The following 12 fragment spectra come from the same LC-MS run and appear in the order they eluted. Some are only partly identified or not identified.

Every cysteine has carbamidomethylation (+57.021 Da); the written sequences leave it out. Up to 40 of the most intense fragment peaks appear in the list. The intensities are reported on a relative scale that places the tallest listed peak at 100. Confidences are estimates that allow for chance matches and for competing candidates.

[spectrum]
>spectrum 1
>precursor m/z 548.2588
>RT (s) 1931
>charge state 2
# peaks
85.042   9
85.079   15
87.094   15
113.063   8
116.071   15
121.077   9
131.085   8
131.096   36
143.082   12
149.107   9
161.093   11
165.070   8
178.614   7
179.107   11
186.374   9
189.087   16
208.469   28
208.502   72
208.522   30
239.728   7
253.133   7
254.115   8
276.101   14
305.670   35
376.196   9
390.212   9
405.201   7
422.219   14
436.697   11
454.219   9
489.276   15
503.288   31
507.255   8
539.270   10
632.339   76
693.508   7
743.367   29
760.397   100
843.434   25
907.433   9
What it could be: {"STM(+15.99)QE(+14.02)LNSR": "probable, 85%"}
Error: +0.4 ppm
Matched intensity: 41%
Protein's organism: Homo sapiens
Neutral mass: 1094.503 Da
Residues whose order the peaks leave open: S1-T2, N7-R9
Fragment assignments: 376.196 y3+ | 489.276 y4+ | 632.339 y5+ | 760.397 y6+ | 907.433 y7+ | 454.219 y7++ | 189.087 b2+ | 743.367 y6-NH3+ | 843.434 y7-CH4SO+ | 422.219 y7-CH4SO++ | 161.093 a2+

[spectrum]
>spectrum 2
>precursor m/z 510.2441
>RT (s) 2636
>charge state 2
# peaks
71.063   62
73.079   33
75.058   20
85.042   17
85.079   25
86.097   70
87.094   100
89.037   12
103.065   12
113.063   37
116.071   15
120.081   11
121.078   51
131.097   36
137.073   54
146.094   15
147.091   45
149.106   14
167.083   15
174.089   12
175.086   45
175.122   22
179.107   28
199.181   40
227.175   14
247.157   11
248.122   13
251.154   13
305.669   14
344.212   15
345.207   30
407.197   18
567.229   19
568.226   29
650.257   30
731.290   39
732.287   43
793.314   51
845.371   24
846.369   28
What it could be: {"LLE(+14.02)GEECR": "outside chance, 25%"}
Neutral mass: 1018.474 Da
Fragment assignments: 175.122 y1+ | 650.257 y5+ | 793.314 y6+ | 227.175 b2+ | 845.371 b7+ | 199.181 a2+ | 86.097 imm(L/I)

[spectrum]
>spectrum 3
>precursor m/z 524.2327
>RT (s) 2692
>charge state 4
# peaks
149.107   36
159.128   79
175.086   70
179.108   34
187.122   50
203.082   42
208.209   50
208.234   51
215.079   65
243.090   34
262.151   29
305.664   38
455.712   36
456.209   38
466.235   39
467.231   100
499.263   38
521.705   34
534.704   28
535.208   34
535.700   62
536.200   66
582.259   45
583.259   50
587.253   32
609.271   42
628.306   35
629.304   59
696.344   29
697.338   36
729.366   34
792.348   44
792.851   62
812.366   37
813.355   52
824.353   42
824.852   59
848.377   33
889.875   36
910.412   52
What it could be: {"TATDERCETPADETMPLR picked at isotope +1": "uncertain, 50%"}
Neutral mass: 2092.902 Da (M+1 peak)
Fragment assignments: 910.412 y15++ | 499.263 y4-NH3+ | 729.366 y6-NH3+

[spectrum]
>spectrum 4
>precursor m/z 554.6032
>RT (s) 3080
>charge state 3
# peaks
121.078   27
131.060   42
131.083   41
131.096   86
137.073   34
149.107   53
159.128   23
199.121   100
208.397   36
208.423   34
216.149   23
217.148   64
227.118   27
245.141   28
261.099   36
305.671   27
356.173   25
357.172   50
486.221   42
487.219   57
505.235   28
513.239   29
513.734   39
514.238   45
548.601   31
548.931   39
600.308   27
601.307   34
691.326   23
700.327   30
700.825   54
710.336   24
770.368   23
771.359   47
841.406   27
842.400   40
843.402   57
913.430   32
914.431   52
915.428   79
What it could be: unknown
Neutral mass: 1660.788 Da

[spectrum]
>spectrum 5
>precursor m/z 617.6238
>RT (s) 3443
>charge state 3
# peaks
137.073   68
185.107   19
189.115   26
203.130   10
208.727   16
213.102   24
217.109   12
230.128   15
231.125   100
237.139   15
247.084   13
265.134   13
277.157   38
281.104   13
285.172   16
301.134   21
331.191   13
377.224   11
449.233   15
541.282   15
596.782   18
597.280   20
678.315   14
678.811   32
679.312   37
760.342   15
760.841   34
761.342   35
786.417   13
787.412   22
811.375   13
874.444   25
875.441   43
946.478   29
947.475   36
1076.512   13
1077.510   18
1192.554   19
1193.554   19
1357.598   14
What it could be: unknown
Neutral mass: 1849.850 Da

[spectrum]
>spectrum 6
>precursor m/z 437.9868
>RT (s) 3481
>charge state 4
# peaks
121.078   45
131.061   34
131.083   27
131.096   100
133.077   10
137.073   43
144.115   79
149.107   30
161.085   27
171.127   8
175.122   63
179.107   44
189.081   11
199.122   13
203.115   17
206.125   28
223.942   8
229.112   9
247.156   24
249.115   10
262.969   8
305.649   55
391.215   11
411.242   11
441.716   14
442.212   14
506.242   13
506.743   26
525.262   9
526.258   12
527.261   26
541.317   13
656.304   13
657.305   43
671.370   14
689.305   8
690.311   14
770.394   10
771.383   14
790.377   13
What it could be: unknown
Neutral mass: 1747.918 Da

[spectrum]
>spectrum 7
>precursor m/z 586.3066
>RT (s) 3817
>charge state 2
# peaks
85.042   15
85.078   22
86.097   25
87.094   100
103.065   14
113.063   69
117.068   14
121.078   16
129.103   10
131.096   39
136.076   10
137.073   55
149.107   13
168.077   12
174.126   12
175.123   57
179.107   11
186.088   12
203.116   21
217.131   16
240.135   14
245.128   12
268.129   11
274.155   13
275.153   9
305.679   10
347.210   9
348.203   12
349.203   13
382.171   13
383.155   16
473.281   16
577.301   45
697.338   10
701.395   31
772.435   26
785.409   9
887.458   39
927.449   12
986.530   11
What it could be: {"QGVDAD(+14.02)INGLR": "favoured, 65%", "QGVDADINGLR(+14.02)": "outside chance, 10%"}
The doubt is over which residue is modified.
Neutral mass: 1170.599 Da
Fragment assignments (top candidate): 701.395 y6+ | 772.435 y7+ | 887.458 y8+ | 986.530 y9+ | 186.088 b2+ | 168.077 b2-H2O+ | 268.129 b3-NH3+ | 382.171 b4-H2O+ | 383.155 b4-NH3+ | 577.301 p-H2O++ | 86.097 imm(L/I)

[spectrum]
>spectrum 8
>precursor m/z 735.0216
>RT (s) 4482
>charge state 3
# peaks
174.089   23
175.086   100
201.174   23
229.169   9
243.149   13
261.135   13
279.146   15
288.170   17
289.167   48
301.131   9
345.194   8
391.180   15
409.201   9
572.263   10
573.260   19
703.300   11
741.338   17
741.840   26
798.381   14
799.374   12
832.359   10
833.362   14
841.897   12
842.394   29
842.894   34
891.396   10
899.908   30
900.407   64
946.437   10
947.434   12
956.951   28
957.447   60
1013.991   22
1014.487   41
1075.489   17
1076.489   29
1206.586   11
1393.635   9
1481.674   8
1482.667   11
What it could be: not identified
Neutral mass: 2202.043 Da

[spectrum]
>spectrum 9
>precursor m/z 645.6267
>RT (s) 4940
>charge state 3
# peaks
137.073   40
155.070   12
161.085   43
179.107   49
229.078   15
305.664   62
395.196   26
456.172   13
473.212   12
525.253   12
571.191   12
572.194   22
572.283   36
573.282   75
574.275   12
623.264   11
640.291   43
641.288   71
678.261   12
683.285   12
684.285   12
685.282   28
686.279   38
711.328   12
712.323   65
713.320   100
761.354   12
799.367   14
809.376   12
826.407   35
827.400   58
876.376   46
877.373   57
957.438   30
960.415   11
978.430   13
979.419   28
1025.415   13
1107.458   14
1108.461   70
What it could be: unknown
Neutral mass: 1933.858 Da

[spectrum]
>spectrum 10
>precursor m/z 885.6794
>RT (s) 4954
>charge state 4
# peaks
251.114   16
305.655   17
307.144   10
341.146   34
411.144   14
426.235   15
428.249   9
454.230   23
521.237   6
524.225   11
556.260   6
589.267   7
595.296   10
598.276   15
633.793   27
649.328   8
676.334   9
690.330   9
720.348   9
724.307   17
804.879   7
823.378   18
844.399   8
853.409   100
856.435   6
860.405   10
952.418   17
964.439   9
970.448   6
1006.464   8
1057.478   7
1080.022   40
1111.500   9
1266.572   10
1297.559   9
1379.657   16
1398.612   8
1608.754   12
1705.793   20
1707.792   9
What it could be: {"SHCIAE(+14.02)VE(+14.02)KDAIPENLPPLTADFAEDKDVCK": "outside chance, 15%", "SHCIAE(+14.02)VEKD(+14.02)AIPENLPPLTADFAEDKDVCK": "outside chance, 5%", "SHCIAEVE(+14.02)KD(+14.02)AIPENLPPLTADFAEDKDVCK": "outside chance, 5%"}
The doubt is over which residue is modified.
Neutral mass: 3538.688 Da
Fragment assignments (top candidate): 307.144 y2+ | 521.237 y4+ | 649.328 y5+ | 964.439 y8+ | 1111.500 y9+ | 556.260 y9++ | 1297.559 y11+ | 1398.612 y12+ | 1608.754 y14+ | 804.879 y14++ | 1705.793 y15+ | 853.409 y15++ | 1080.022 y19++ | 720.348 y19+++ | 844.399 y15-H2O++ | 1379.657 b25-H2O++ | 341.146 PEN internal | 428.249 KDAI internal | 454.230 IPEN internal

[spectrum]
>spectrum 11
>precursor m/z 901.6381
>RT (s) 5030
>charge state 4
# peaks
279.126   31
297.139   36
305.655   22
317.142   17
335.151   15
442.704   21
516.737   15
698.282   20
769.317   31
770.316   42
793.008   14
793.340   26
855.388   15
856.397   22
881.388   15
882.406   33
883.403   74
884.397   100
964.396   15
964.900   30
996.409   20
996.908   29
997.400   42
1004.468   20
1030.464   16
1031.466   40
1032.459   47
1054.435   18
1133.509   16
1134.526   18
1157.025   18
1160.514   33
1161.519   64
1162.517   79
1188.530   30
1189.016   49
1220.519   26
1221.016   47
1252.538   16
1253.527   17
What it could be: unassigned
Neutral mass: 3602.523 Da

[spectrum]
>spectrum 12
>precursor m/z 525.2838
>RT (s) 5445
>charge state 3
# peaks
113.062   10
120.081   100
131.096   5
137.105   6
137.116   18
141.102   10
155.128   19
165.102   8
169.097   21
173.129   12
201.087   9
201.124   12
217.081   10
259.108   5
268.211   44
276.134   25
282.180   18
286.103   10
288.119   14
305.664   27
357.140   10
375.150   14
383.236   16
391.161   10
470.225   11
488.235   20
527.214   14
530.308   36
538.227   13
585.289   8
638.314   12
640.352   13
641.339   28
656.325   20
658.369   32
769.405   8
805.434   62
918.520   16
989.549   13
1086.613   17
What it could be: unidentified
Neutral mass: 1572.830 Da

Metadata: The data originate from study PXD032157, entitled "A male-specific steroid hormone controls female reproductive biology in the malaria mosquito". Derived from Anopheles gambiae str. PEST. Sample details: material: female atrium (lower reproductive tract); treatment: none (virgin female); extract: pellet (insoluble fraction). Enzymatic digestion was performed using trypsin. For these measurements the instrument was Q Exactive HF and fragmentation was done by HCD.